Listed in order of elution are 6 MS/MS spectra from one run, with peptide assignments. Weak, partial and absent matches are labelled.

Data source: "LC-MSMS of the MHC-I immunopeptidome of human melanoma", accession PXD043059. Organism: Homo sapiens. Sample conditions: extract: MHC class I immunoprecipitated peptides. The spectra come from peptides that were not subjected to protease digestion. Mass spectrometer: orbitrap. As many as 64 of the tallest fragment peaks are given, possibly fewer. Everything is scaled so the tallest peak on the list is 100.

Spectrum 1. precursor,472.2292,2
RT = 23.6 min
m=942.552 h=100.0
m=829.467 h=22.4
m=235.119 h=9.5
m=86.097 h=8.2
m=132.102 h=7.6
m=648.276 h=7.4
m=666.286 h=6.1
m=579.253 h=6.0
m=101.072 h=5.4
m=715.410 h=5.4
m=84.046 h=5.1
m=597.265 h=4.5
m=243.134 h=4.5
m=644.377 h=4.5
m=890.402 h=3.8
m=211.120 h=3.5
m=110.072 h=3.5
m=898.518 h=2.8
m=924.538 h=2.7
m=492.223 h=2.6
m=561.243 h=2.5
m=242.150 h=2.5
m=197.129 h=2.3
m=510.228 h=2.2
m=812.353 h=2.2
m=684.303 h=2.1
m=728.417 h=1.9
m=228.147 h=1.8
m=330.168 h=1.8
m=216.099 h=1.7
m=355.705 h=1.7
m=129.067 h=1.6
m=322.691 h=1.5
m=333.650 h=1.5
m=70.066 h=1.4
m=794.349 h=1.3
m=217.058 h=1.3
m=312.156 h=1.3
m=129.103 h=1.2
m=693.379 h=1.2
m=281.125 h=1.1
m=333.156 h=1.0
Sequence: HPSTSSSQL (0.99)
Modifications: none | Molecular formula: C38H62N12O16 | Intensity explained: 31% | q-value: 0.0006
Assigned peaks: 70.07 [imm. P], 84.05 [imm. Q-NH3], 86.10 [imm. L/I], 101.07 [imm. Q], 110.07 [imm. H], 132.10 [y1], 235.12 [b2], 242.15 [y2-H2O], 243.13 [y2-NH3], 330.17 [y3-NH3], 333.65 [b7-H2O 2+], 492.22 [b5-H2O], 510.23 [b5], 579.25 [b6-H2O], 597.27 [b6], 666.29 [b7-H2O], 684.30 [b7], 794.35 [b8-H2O], 812.35 [b8]

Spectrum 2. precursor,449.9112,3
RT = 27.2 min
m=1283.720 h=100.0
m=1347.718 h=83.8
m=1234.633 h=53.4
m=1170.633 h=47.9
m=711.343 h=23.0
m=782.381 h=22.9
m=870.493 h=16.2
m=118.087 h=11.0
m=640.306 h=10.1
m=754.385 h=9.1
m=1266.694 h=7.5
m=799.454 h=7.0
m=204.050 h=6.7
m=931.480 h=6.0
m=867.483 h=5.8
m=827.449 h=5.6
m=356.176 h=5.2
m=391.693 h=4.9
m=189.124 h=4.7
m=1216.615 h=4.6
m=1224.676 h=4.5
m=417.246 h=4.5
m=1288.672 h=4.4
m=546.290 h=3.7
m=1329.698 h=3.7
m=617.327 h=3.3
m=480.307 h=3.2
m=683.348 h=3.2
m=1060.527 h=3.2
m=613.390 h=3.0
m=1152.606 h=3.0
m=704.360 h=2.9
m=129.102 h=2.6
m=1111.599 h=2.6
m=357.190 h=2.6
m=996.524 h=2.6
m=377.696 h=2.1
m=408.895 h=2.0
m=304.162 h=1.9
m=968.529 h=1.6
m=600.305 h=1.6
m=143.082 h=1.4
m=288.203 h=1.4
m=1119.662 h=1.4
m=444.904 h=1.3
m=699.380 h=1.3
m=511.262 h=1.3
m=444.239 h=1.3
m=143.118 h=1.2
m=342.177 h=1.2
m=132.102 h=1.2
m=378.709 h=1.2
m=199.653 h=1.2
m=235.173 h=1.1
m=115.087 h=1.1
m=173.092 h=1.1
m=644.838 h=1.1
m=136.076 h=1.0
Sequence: no confident match
Some peaks fit a peptide that may have been co-isolated: AERPGEAAV/2 at m/z 450.23, with 118.09 [y1], 189.12 [y2], 357.19 [b3], 511.26 [b5], 640.31 [b6], 699.38 [y7], 711.34 [b7], 782.38 [b8]

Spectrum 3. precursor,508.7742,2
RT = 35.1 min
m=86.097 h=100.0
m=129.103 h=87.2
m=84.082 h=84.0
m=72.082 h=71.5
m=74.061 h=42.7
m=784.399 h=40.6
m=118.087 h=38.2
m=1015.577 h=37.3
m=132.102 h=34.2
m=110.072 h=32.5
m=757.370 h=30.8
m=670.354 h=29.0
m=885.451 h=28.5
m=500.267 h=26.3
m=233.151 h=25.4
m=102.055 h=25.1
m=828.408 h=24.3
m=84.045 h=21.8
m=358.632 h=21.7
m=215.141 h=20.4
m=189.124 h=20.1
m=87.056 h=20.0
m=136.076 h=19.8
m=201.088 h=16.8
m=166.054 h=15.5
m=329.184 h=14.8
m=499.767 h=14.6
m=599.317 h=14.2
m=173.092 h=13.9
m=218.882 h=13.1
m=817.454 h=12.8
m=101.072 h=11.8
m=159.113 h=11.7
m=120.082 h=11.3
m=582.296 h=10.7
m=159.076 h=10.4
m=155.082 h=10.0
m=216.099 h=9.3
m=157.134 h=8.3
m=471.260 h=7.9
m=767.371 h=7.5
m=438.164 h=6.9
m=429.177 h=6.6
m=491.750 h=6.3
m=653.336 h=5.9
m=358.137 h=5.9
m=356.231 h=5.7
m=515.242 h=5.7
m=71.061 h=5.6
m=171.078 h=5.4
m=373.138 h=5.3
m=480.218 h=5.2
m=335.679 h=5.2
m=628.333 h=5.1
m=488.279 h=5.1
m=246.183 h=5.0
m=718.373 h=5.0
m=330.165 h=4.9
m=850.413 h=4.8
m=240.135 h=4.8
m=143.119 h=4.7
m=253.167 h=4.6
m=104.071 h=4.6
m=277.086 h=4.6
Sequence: KLNDQANTL (0.99)
Modifications: none | Molecular formula: C42H73N13O16 | Intensity explained: 46% | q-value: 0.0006
Assigned peaks: 74.06 [imm. T], 84.05 [imm. Q-NH3], 84.08 [imm. K-NH3], 86.10 [imm. L/I], 87.06 [imm. N], 101.07 [imm. Q], 132.10 [y1], 215.14 [y2-H2O], 233.15 [y2], 329.18 [y3-H2O], 330.17 [y3-NH3], 335.68 [b6 2+], 356.23 [b3], 358.14 [NDQ internal], 429.18 [NDQA internal], 471.26 [b4], 499.77 [parent-H2O 2+], 582.30 [b5-NH3], 599.32 [b5], 653.34 [b6-NH3], 670.35 [b6], 767.37 [b7-NH3], 784.40 [b7], 885.45 [b8]

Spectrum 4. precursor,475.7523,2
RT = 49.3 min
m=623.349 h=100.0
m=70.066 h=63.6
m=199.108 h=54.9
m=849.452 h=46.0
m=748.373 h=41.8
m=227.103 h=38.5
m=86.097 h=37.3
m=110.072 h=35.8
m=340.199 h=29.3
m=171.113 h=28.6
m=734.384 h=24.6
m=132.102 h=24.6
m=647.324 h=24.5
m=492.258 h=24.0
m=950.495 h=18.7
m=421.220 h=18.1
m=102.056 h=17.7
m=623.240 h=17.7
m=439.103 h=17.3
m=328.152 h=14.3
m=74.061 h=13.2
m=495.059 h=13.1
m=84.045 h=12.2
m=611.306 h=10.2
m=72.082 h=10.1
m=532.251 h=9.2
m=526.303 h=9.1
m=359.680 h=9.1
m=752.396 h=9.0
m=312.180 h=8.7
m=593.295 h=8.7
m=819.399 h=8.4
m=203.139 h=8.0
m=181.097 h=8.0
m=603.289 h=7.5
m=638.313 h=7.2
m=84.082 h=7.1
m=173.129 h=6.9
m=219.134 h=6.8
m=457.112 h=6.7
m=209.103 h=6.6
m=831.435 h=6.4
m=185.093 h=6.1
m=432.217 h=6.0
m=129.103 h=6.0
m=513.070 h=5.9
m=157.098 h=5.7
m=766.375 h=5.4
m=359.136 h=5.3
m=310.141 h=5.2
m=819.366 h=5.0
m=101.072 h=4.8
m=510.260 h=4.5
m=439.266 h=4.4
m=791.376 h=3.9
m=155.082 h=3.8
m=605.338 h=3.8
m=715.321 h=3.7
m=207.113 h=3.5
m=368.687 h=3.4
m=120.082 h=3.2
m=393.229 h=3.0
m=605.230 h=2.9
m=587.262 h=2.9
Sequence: TPEPSVHAL (0.99)
Modifications: none | Molecular formula: C42H67N11O14 | Intensity explained: 79% | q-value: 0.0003
Assigned peaks: 70.07 [imm. P], 72.08 [imm. V], 74.06 [a1], 84.05 [imm. E-H2O], 86.10 [imm. L/I], 102.06 [imm. E], 110.07 [imm. H], 132.10 [y1], 157.10 [PS-CO internal], 171.11 [a2], 181.10 [b2-H2O], 185.09 [PS internal], 199.11 [b2], 203.14 [y2], 209.10 [HA internal], 227.10 [PE internal], 310.14 [b3-H2O], 312.18 [y6 2+], 328.15 [b3], 340.20 [y3], 421.22 [PSVH internal], 439.27 [y4], 492.26 [PSVHA internal], 510.26 [PEPSV internal], 526.30 [y5], 593.30 [b6-H2O], 605.34 [y6-H2O], 611.31 [b6], 623.35 [y6], 734.38 [y7-H2O], 748.37 [b7], 752.40 [y7], 819.40 [b8], 831.44 [y8-H2O], 849.45 [y8], 950.50 [parent]

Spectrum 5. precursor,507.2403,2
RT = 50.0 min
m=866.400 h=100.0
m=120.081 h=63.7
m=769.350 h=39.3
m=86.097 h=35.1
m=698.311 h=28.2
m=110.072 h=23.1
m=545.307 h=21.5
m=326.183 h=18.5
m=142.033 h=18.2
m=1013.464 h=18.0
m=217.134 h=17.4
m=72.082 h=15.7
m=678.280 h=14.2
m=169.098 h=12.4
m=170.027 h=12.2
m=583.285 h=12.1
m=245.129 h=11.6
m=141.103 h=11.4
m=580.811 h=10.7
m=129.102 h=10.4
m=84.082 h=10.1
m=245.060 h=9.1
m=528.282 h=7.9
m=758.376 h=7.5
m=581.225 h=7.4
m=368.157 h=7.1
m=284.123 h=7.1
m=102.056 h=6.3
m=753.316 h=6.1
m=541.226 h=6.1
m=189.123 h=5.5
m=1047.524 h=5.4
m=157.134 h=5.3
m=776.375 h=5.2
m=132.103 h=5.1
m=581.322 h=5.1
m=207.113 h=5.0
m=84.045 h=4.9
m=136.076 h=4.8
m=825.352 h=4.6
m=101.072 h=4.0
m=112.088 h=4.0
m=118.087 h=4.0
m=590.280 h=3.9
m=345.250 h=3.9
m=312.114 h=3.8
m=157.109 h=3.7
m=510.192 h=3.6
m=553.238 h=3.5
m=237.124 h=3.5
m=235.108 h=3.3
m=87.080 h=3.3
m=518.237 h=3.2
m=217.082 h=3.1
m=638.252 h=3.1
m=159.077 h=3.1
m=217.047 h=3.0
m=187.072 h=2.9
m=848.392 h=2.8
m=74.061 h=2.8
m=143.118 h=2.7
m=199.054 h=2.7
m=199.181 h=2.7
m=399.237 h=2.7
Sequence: FPADGAEHGL (0.99)
Modifications: none | Molecular formula: C45H64N12O15 | Intensity explained: 63% | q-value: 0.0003
Assigned peaks: 84.05 [imm. E-H2O], 86.10 [imm. L/I], 102.06 [imm. E], 110.07 [imm. H], 120.08 [imm. F], 132.10 [y1], 141.10 [PA-CO internal], 159.08 [AD-CO internal], 169.10 [PA internal], 187.07 [AD internal], 189.12 [y2], 217.13 [a2], 245.13 [b2], 284.12 [PAD internal], 326.18 [y3], 541.23 [PADGAE internal], 583.29 [y6], 698.31 [y7], 769.35 [y8], 825.35 [b8], 848.39 [y9-H2O], 866.40 [y9], 1013.46 [parent]

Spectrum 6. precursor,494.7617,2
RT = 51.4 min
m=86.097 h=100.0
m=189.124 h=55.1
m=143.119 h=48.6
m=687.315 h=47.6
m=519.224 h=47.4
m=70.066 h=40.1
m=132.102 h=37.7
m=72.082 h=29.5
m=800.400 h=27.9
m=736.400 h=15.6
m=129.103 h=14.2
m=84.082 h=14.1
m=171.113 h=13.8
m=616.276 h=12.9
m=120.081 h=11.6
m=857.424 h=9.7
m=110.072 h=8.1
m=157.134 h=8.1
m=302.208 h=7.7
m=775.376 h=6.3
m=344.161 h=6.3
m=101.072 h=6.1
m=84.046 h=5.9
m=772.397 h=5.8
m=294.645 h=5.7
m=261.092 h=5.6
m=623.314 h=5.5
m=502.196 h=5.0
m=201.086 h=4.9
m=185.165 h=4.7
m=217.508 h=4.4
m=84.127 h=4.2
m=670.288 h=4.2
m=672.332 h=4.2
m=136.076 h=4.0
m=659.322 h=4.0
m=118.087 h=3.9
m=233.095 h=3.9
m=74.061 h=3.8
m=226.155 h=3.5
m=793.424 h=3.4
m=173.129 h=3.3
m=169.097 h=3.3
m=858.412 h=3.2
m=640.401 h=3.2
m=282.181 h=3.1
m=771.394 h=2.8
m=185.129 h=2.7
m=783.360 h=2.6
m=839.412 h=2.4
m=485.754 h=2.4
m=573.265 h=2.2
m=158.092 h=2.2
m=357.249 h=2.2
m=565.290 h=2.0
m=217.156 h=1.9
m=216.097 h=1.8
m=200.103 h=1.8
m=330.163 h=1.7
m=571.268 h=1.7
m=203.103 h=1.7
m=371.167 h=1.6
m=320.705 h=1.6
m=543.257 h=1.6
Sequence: KEM(ox)NPALGI (0.99)
Modifications: oxidation on M3 | Molecular formula: C42H73N11O14S | Intensity explained: 69% | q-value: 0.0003
Assigned peaks: 70.07 [imm. P], 84.05 [imm. E-H2O], 84.08 [imm. K-NH3], 86.10 [imm. L/I], 132.10 [y1], 157.13 [AL-CO internal], 169.10 [PA internal], 171.11 [y2-H2O], 185.13 [AL internal], 189.12 [y2], 282.18 [PAL internal], 302.21 [y3], 344.16 [b6 2+], 485.75 [parent-H2O 2+], 502.20 [b4-NH3], 519.22 [b4], 616.28 [b5], 623.31 [b6-CH4SO], 659.32 [a6], 670.29 [b6-NH3], 687.32 [b6], 736.40 [b7-CH4SO], 793.42 [b8-CH4SO], 800.40 [b7], 839.41 [b8-H2O], 857.42 [b8]